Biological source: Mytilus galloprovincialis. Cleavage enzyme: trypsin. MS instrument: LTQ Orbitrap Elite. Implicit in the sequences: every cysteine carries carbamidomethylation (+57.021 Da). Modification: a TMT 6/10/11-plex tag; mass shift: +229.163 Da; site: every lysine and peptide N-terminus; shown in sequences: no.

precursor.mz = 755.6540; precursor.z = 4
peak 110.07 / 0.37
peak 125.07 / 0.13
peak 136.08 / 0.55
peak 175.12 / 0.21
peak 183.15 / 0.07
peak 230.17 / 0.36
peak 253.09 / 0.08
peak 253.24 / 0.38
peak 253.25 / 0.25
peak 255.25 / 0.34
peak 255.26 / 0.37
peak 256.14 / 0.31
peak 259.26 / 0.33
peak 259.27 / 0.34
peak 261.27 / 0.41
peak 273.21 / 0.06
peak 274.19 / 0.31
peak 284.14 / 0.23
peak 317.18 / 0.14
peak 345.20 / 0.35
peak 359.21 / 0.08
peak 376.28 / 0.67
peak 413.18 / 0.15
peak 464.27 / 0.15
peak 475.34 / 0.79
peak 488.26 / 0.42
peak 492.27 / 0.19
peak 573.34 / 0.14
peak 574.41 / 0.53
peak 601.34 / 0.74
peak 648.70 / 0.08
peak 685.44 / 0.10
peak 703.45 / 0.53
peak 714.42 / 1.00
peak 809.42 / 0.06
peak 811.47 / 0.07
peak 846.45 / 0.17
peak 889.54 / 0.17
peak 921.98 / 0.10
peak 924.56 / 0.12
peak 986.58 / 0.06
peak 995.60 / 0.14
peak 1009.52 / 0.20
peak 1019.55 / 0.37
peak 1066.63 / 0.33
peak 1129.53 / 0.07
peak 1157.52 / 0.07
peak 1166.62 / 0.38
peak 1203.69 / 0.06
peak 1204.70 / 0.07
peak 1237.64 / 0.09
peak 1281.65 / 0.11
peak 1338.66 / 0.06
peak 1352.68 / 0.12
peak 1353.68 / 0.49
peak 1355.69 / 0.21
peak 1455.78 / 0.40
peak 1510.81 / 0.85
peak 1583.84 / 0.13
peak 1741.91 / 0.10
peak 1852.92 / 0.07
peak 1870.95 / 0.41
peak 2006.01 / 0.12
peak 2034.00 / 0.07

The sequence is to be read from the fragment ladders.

Precursor record: m/z 755.6540 | charge 4+ | neutral mass 3018.587 Da.

y series, C-terminal residue first, counted from water plus a proton (19.018):
y1 376.28: +357.26 = K(+229.16)
y2 475.34: +99.06 = V
y3 574.41: +99.07 = V
y4 703.45: +129.04 = E
y5 889.54: +186.09 = W
y6 986.58: +97.04 = P
Between the last y ion and the whole peptide (MH+): 2033.01 = unidentified residues

Starting from a proton (1.007), the b series reads from the N-terminus:
b1 359.21: +358.20 = E with the terminal +229.16
b2 488.26: +129.05 = E
b3 601.34: +113.08 = L/I
b4 714.42: +113.08 = L/I
b5 811.47: +97.05 = P
b6 924.56: +113.09 = L/I
b7 995.60: +71.04 = A
b8 1066.63: +71.03 = A
b9 1203.69: +137.06 = H
b11 1455.78: +252.09 = a mass that would fit D + H
b12 1583.84: +128.06 = Q
b14 1741.91: +158.07 = a mass that would fit A + S, or G + T
b15 1870.95: +129.04 = E
b16 2034.00: +163.05 = Y

Sequence with mass gaps: EELLPLAAH[252.09 Da]Q[158.07 Da]EYPWEVVK. Each L may be isoleucine.

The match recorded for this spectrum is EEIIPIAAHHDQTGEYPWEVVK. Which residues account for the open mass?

252.09 Da is HD, whose residues add up to 252.086.
158.07 Da is TG, whose residues add up to 158.069.
Its calculated mass is 3018.586 Da, and the precursor gives 3018.587.

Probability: 0.99
Labelled peaks: 376.28 is y1, 475.34 is y2, 574.41 is y3, 703.45 is y4, 889.54 is y5, 986.58 is y6, 359.21 is b1, 488.26 is b2, 601.34 is b3, 714.42 is b4, 811.47 is b5, 924.56 is b6, 995.60 is b7, 1066.63 is b8, 1203.69 is b9, 1455.78 is b11, 1583.84 is b12, 1741.91 is b14, 1870.95 is b15, 2034.00 is b16, 685.44 is y4-H2O, 1852.92 is b15-H2O, 573.34 is a3, 2006.01 is a16, 253.09 is internal HD, 256.14 is internal PW-CO, 284.14 is internal PW, 413.18 is internal PWE, 110.07 is immonium H, 136.08 is immonium Y, 230.17 is whole tag